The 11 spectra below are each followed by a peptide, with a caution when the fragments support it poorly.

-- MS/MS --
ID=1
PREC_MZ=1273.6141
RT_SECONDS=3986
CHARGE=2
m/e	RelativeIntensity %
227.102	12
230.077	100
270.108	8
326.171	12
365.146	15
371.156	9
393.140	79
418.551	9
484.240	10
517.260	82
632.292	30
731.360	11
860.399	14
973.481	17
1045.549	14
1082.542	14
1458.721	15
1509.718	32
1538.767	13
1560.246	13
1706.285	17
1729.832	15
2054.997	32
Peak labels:
m/z 517.26: y(4)
m/z 632.29: y(5) +D
m/z 731.36: y(6) +V
m/z 860.40: y(7) +E
m/z 973.48: y(8) +I
m/z 1458.72: y(12)
m/z 1729.83: y(15) +SAL
m/z 2055.00: y(18) +PEV
m/z 230.08: b(2) +DN
m/z 393.14: b(3) +Y
m/z 365.15: a(3)
m/z 227.10: int PE
m/z 270.11: int PD(cam)
m/z 326.17: int VPE
m/z 371.16: int PD(cam)T
m/z 484.24: int PEVSA
Best match: DNYVPEVSALDQEIIEVDPD(cam)TK (30%); or DNYVPEVSALDQEIIEVDPDTK(cam) (5%)
Too few site-determining ions to place the modification firmly.
Neutral mass: 2545.214 Da

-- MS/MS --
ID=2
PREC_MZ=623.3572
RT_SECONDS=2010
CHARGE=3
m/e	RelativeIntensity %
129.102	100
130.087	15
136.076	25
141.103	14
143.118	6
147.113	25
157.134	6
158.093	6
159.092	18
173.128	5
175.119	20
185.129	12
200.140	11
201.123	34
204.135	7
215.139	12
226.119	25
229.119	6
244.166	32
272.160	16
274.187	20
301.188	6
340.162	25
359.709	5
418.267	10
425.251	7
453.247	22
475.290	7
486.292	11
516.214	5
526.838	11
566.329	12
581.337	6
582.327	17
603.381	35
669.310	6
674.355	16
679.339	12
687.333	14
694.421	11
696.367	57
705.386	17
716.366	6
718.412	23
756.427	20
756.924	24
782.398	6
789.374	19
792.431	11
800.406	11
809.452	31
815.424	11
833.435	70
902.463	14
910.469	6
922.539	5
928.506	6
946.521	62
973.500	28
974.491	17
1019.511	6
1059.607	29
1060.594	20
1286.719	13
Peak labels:
m/z 147.11: y(1) +K
m/z 418.27: y(4) +GTI
m/z 603.38: y(5) +K(cam)
m/z 718.41: y(6) +D
m/z 359.71: y(6)++
m/z 833.44: y(7) +D
m/z 946.52: y(8) +I
m/z 1059.61: y(9) +L
m/z 756.43: y(13)++
m/z 229.12: b(2) +DL
m/z 582.33: b(5) +KPQ
m/z 696.37: b(6) +N
m/z 809.45: b(7) +L
m/z 922.54: b(8) +L
m/z 129.10: y(1)-H2O
m/z 130.09: y(1)-NH3
m/z 815.42: y(7)-H2O
m/z 928.51: y(8)-H2O
m/z 679.34: b(6)-NH3
m/z 792.43: b(7)-NH3
m/z 201.12: a(2)
m/z 215.14: int TI
m/z 226.12: int PQ
m/z 272.16: int GTI
m/z 340.16: int PQN
m/z 453.25: int PQNL
m/z 566.33: int PQNLL
m/z 756.92: y(13)++ isotope
Best match: DLKPQNLLIDDK(cam)GTIK (55%)
Neutral mass: 1867.050 Da

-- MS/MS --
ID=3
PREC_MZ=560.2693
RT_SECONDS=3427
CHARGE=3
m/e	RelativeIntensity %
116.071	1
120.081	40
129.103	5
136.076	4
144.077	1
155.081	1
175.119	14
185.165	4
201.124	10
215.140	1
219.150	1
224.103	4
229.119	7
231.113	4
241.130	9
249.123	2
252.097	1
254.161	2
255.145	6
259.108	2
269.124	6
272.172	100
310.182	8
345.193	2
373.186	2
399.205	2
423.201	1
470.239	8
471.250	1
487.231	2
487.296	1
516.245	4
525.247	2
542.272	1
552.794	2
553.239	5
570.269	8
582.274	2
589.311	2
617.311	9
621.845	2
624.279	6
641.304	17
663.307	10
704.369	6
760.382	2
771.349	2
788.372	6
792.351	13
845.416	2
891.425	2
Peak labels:
m/z 175.12: y(1) +R
m/z 272.17: y(2) +P
m/z 516.25: y(4) +ED
m/z 663.31: y(5) +F
m/z 792.35: y(6) +E
m/z 891.43: y(7) +V
m/z 269.12: b(2) +(cam)-NP
m/z 423.20: b(4) +PG
m/z 570.27: b(5) +F
m/z 641.30: b(6) +A
m/z 788.37: b(7) +F
m/z 254.16: y(2)-H2O
m/z 255.15: y(2)-NH3
m/z 252.10: b(2)-NH3
m/z 553.24: b(5)-NH3
m/z 624.28: b(6)-NH3
m/z 771.35: b(7)-NH3
m/z 144.08: a(1)
m/z 241.13: a(2)
m/z 542.27: a(5)
m/z 760.38: a(7)
m/z 155.08: int PG
m/z 201.12: int VE-CO
m/z 229.12: int VE
m/z 373.19: int PGFA
m/z 399.21: int PPGF
m/z 470.24: int PPGFA
m/z 617.31: int PPGFAF
m/z 120.08: F immonium
Best match: (cam)-NPPGFAFVEFEDPR (60%)
Neutral mass: 1677.786 Da

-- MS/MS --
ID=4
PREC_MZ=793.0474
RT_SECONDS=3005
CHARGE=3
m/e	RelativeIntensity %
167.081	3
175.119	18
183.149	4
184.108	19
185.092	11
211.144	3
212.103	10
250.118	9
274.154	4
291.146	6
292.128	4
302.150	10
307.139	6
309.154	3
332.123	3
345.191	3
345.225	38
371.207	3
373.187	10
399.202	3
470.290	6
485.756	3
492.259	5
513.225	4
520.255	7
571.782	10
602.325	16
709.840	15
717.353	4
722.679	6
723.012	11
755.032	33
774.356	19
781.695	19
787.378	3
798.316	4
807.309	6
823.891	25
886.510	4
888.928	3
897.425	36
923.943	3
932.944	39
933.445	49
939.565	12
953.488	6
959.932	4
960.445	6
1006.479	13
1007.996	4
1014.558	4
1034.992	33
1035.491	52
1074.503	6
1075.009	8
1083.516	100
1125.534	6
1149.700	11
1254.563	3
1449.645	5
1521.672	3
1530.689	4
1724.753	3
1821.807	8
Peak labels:
m/z 175.12: y(1) +R
m/z 345.23: y(3) +AV
m/z 602.33: y(6) +AAD
m/z 717.35: y(7) +D
m/z 485.76: y(9)++ +PR
m/z 571.78: y(10)++ +D(cam)
m/z 709.84: y(12)++ +FE
m/z 774.36: y(13)++ +E
m/z 823.89: y(14)++ +V
m/z 897.43: y(15)++ +F
m/z 932.94: y(16)++ +A
m/z 1006.48: y(17)++ +F
m/z 1034.99: y(18)++ +G
m/z 1083.52: y(19)++ +P
m/z 722.68: y(19)+++
m/z 755.03: y(20)+++ +P
m/z 212.10: b(2) +NP
m/z 309.15: b(3) +P
m/z 953.49: y(9)-NH3
m/z 1125.53: y(10)-NH3
m/z 1254.56: y(11)-NH3
m/z 1530.69: y(13)-NH3
m/z 923.94: y(16)-H2O++
m/z 1074.50: y(19)-H2O++
m/z 1075.01: y(19)-NH3++
m/z 291.15: b(3)-H2O
m/z 292.13: b(3)-NH3
m/z 184.11: a(2)
m/z 302.15: int PGF
m/z 373.19: int PGFA
m/z 399.20: int PPGF
m/z 520.26: int PGFAF
m/z 723.01: y(19)+++ isotope
m/z 933.45: y(16)++ isotope
m/z 1035.49: y(18)++ isotope
Best match: NPPGFAFVEFED(cam)PRDAADAVR (90%)
Calculated monoisotopic mass: 2376.1135 Da | Protein match: Serine/arginine-rich splicing factor 3 (SRSF3, P84103) | Organism: Homo sapiens | Neutral mass: 2376.120 Da

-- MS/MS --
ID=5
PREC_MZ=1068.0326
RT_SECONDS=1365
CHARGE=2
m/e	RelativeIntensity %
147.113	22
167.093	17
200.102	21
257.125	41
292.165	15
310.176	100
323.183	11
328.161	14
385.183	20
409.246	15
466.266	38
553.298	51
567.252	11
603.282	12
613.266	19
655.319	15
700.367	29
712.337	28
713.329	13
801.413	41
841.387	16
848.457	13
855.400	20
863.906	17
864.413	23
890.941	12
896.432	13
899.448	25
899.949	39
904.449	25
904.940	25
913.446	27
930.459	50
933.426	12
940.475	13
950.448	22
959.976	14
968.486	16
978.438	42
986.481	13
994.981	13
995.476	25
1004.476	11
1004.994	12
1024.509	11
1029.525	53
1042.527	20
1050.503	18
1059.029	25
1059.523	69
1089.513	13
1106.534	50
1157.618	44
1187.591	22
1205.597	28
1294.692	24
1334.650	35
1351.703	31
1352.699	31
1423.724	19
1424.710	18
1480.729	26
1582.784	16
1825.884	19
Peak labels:
m/z 147.11: y(1) +K
m/z 310.18: y(2) +Y
m/z 409.25: y(3) +V
m/z 466.27: y(4) +G
m/z 553.30: y(5) +S
m/z 700.37: y(6) +F
m/z 801.41: y(7) +T
m/z 930.46: y(8) +E
m/z 1029.53: y(9) +V
m/z 1157.62: y(10) +K
m/z 1294.69: y(11) +H
m/z 1423.72: y(12) +E
m/z 257.13: b(2) +(cam)-AQ
m/z 385.18: b(3) +Q
m/z 613.27: b(5) +NN
m/z 712.34: b(6) +V
m/z 841.39: b(7) +E
m/z 978.44: b(8) +H
m/z 1106.53: b(9) +K
m/z 1205.60: b(10) +V
m/z 1334.65: b(11) +E
m/z 863.91: b(15)++
m/z 1825.88: b(16) +V
m/z 913.45: b(16)++
m/z 994.98: b(17)++ +Y
m/z 292.17: y(2)-H2O
m/z 1089.51: b(9)-NH3
m/z 1187.59: b(10)-H2O
m/z 855.40: b(15)-NH3++
m/z 904.45: b(16)-H2O++
m/z 904.94: b(16)-NH3++
m/z 950.45: a(8)
m/z 1059.03: parent-H2O++
m/z 1059.52: parent-NH3++
m/z 328.16: int NNV
m/z 864.41: b(15)++ isotope
m/z 995.48: b(17)++ isotope
Best match: (cam)-AQQNNVEHKVETFSGVYK (55%)
Neutral mass: 2134.051 Da

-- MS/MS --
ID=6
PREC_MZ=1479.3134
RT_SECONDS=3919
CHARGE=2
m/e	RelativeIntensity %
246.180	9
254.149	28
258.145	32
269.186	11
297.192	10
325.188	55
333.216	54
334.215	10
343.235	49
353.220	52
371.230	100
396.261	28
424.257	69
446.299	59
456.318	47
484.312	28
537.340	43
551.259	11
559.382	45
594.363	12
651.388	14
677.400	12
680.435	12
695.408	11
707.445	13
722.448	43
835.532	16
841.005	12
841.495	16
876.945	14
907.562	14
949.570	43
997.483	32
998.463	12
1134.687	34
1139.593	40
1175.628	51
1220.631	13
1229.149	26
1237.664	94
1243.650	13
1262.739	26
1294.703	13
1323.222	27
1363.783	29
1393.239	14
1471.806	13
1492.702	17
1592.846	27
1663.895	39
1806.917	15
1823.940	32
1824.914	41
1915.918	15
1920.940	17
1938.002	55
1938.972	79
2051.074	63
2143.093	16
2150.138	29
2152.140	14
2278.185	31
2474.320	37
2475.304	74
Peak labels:
m/z 246.18: y(2) +VK
m/z 333.22: y(3) +S
m/z 446.30: y(4) +I
m/z 559.38: y(5) +I
m/z 722.45: y(6) +Y
m/z 835.53: y(7) +L
m/z 949.57: y(8) +N
m/z 1262.74: y(11) +GAK(cam)
m/z 1363.78: y(12) +T
m/z 1592.85: y(14) +DN
m/z 1663.90: y(15) +A
m/z 1938.00: y(17) +NC(cam)
m/z 2051.07: y(18) +I
m/z 2150.14: y(19) +V
m/z 2278.19: y(21) +GA
m/z 1139.59: y(21)++
m/z 2474.32: y(23) +PV
m/z 1237.66: y(23)++
m/z 371.23: b(4)
m/z 484.31: b(5) +L
m/z 680.44: b(7) +PV
m/z 907.56: b(10) +GAV
m/z 1134.69: b(12) +IN
m/z 1294.70: b(13) +C(cam)
m/z 1823.94: b(19)
m/z 1920.94: y(17)-NH3
m/z 1229.15: y(23)-NH3++
m/z 353.22: b(4)-H2O
m/z 1806.92: b(19)-NH3
m/z 343.24: a(4)
m/z 456.32: a(5)
m/z 254.15: int PVG
m/z 258.15: int SLG
m/z 325.19: int PVGA
m/z 424.26: int PVGAV
m/z 537.34: int PVGAVI
m/z 2475.30: y(23) isotope
Best match: ISLGLPVGAVINC(cam)ADNTGAK(cam)NLYIISVK (70%)
Neutral mass: 2956.612 Da

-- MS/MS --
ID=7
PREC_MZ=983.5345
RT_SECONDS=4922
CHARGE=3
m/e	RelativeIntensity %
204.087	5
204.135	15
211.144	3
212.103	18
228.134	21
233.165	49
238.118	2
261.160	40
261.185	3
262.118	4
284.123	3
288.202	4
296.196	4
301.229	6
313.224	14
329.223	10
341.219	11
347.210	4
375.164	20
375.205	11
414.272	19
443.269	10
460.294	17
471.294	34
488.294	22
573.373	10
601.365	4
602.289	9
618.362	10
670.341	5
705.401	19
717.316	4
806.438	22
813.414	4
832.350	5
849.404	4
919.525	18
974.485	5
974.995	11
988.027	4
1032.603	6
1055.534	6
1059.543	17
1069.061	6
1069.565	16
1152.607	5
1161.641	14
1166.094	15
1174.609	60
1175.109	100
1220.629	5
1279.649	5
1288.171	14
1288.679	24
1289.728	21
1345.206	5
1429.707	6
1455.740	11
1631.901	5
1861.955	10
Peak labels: no ion series assigned
Best match: no peptide assigned
Neutral mass: 2947.582 Da

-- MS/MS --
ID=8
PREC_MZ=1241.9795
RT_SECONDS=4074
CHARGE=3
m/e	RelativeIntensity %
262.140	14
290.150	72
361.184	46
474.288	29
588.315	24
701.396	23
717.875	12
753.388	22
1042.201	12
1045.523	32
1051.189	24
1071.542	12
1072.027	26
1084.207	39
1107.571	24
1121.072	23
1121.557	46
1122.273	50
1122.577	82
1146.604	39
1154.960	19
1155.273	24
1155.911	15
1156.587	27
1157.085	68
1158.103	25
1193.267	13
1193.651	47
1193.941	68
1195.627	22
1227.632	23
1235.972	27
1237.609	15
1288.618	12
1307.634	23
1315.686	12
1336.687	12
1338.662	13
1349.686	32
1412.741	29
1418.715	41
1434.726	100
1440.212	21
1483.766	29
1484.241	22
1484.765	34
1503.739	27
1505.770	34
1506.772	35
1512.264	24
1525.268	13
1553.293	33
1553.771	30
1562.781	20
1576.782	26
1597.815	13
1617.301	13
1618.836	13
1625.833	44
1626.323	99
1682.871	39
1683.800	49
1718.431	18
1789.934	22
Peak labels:
m/z 262.14: y(2) +DK
m/z 474.29: y(4) +LV
m/z 1315.69: y(12)
m/z 1412.74: y(13) +P
m/z 1483.77: y(14) +A
m/z 1440.21: y(27)++
m/z 290.15: b(3) +AAF
m/z 361.18: b(4) +A
m/z 588.32: b(7) +LGG
m/z 701.40: b(8) +L
m/z 1071.54: b(22)++
m/z 1121.07: b(23)++ +V
m/z 1156.59: b(24)++ +A
m/z 1349.69: b(28)++
m/z 1512.26: b(31)++ +HTS
m/z 1625.83: b(33)++ +QV
m/z 1227.63: y(11)-NH3
m/z 1503.74: b(31)-NH3++
m/z 1617.30: b(33)-NH3++
m/z 1235.97: parent-H2O+++
m/z 1157.09: b(24)++ isotope
m/z 1484.77: y(14) isotope
m/z 1626.32: b(33)++ isotope
Best match: AAFALGGLGSGFASNREELSALVAPAFAHTSQVLVDK with a sodium ion in place of a proton (+21.982 Da); the site is not settled (40%)
Neutral mass: 3722.917 Da

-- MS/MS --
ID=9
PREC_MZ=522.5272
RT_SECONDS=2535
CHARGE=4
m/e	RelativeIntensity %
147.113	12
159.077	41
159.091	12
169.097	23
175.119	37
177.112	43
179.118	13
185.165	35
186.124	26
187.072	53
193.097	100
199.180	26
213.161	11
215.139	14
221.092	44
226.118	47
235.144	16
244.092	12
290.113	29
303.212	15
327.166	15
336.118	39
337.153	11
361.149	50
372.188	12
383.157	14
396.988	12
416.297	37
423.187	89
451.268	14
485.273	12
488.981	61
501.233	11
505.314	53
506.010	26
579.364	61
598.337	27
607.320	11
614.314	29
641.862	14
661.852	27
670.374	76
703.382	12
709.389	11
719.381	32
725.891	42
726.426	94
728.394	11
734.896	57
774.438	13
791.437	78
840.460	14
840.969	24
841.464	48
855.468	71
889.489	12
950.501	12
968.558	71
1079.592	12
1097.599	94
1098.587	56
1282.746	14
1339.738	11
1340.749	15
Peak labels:
m/z 147.11: y(1) +K
m/z 303.21: y(2) +R
m/z 416.30: y(3) +L
m/z 579.36: y(4) +Y
m/z 726.43: y(5) +F
m/z 855.47: y(6) +E
m/z 968.56: y(7) +L
m/z 1097.60: y(8) +E
m/z 641.86: y(9)++ +K(cam)
m/z 1339.74: y(10) +G
m/z 670.37: y(10)++
m/z 734.90: y(11)++ +E
m/z 791.44: y(12)++ +L
m/z 840.97: y(13)++ +V
m/z 187.07: b(2) +AD
m/z 244.09: b(3) +G
m/z 1079.59: y(8)-H2O
m/z 661.85: y(10)-NH3++
m/z 725.89: y(11)-H2O++
m/z 159.08: a(2)
m/z 185.17: int VL-CO
m/z 193.10: int GY-CO
m/z 213.16: int VL
m/z 221.09: int GY
m/z 336.12: int DGY
m/z 372.19: int EGK(cam)
m/z 485.27: int LEGK(cam)
m/z 501.23: int EGK(cam)E
m/z 841.46: y(13)++ isotope
m/z 1340.75: y(10) isotope
Best match: ADGYVLEGK(cam)ELEFYLRK (90%)
Calculated monoisotopic mass: 2086.0735 Da | Protein match: Small ribosomal subunit protein eS8 (RPS8, P62241) | Organism: Homo sapiens | Neutral mass: 2086.080 Da

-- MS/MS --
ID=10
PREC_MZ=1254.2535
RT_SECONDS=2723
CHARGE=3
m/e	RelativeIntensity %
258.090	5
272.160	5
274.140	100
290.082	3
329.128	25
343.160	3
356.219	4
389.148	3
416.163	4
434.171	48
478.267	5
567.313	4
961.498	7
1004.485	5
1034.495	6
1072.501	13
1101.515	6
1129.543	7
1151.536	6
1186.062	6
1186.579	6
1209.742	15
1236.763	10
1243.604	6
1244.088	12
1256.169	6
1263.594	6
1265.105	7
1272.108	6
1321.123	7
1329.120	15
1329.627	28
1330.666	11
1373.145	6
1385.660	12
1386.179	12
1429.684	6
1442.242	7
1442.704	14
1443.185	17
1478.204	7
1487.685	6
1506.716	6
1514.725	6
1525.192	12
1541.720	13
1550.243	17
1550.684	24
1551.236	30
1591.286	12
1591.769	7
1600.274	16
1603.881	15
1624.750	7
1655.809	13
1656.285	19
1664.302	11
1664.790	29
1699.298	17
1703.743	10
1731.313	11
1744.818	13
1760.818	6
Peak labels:
m/z 274.14: y(3) +PAS
m/z 434.17: y(4) +C(cam)
m/z 356.22: b(3) +EIL
m/z 1329.63: b(13)
m/z 1072.50: b(20)++
m/z 1329.12: b(24)++
m/z 1385.66: b(25)++ +I
m/z 1442.70: b(26)++ +N
m/z 1514.73: b(28)++ +SG
m/z 1550.24: b(29)++ +A
m/z 1664.30: b(31)++ +VE
m/z 416.16: y(4)-H2O
m/z 567.31: b(6)-H2O
m/z 1541.72: b(29)-NH3++
m/z 272.16: int LGT
m/z 329.13: int C(cam)PA
m/z 343.16: int DIN
m/z 389.15: int VEC(cam)
m/z 1664.79: b(31)++ isotope
Best match: EILGTAQSVGC(cam)NVDGRHPHDIID(cam)DINSGAVEC(cam)PAS (15%); or EILGTAQSVGC(cam)NVDGRHPHDIIDD(cam)INSGAVEC(cam)PAS (15%)
Too few site-determining ions to place the modification firmly.
Neutral mass: 3759.739 Da

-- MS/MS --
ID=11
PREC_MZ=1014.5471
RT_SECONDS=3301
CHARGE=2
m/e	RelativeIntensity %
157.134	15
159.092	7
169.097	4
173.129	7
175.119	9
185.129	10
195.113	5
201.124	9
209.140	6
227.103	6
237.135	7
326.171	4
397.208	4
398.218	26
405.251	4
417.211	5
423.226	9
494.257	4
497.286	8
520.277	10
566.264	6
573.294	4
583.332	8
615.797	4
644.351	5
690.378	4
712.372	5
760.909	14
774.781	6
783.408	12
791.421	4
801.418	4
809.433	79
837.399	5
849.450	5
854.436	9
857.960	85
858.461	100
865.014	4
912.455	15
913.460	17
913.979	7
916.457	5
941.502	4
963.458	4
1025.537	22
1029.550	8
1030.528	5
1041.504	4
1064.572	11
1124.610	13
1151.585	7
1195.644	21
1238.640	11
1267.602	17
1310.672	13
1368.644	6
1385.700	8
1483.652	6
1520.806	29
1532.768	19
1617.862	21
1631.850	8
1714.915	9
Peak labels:
m/z 175.12: y(1) +R
m/z 583.33: y(4) +H(cam)TL
m/z 712.37: y(5) +E
m/z 783.41: y(6) +A
m/z 912.46: y(7) +E
m/z 1025.54: y(8) +I
m/z 1124.61: y(9) +V
m/z 1195.64: y(10) +A
m/z 1310.67: y(11) +D
m/z 1520.81: y(13) +PL
m/z 760.91: y(13)++
m/z 1617.86: y(14) +P
m/z 809.43: y(14)++
m/z 1714.92: y(15) +P
m/z 857.96: y(15)++
m/z 185.13: b(2) +AI
m/z 849.45: y(15)-NH3++
m/z 157.13: a(2)
m/z 195.11: int PP
m/z 227.10: int EP
m/z 326.17: int PLD
m/z 397.21: int PLDA
m/z 405.25: int PPPL
m/z 423.23: int PPLD
m/z 494.26: int PPLDA
m/z 520.28: int PPPLD
m/z 858.46: y(15)++ isotope
m/z 913.46: y(7) isotope
Best match: AIEPPPLDAVIEAEH(cam)TLR (70%)
Neutral mass: 2027.080 Da

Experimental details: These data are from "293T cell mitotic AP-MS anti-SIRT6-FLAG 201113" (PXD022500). Derived from Homo sapiens. Sample conditions: strain: HEK293T; material: cells; treatment: paclitaxel (mitotic arrest); time: mitosis; medium: DMEM with 10% fetal bovine serum; extract: anti-FLAG immunoprecipitation, in-gel digest. For digestion, trypsin was used. Mass spectrometer: Q Exactive HF. Fragmentation method: HCD.